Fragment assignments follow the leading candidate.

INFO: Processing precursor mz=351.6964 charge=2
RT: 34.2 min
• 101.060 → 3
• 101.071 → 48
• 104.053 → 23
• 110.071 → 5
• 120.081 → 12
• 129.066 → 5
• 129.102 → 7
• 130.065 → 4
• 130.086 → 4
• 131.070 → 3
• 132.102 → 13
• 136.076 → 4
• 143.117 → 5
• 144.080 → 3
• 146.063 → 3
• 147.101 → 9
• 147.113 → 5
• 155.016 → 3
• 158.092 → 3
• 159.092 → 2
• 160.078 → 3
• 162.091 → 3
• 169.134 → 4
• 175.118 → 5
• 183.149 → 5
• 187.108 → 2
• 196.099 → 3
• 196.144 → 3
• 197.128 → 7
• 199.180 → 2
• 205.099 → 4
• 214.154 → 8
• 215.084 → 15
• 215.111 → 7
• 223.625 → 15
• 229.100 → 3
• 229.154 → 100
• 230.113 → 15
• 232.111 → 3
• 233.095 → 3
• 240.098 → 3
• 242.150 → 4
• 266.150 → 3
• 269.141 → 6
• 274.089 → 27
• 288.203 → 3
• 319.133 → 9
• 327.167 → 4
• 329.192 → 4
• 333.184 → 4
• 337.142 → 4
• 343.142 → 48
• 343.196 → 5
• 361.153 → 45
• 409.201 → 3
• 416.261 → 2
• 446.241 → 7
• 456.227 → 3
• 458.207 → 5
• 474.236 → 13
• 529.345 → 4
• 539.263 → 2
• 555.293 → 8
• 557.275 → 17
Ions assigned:
mz,ion
229.154,y2
101.071,a2
104.053,imm. M
474.236,b5
132.102,y1
214.154,a3
446.241,a5
129.066,b2
343.196,b4
242.150,b3
456.227,b5-H2O
Ranked matches:
1. GALTMPL [probable, 90%]
Error: +0.1 ppm
Bond coverage: 5 of 6
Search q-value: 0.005

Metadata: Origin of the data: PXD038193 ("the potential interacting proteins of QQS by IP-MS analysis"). The sample comes from Arabidopsis thaliana. Sample conditions: material: anthers; time: flower stage 12-15; genotype: wild type; extract: anti-FLAG immunoprecipitation. The peptides come from proteins digested with trypsin. For these measurements the instrument was LTQ and fragmentation was done by HCD.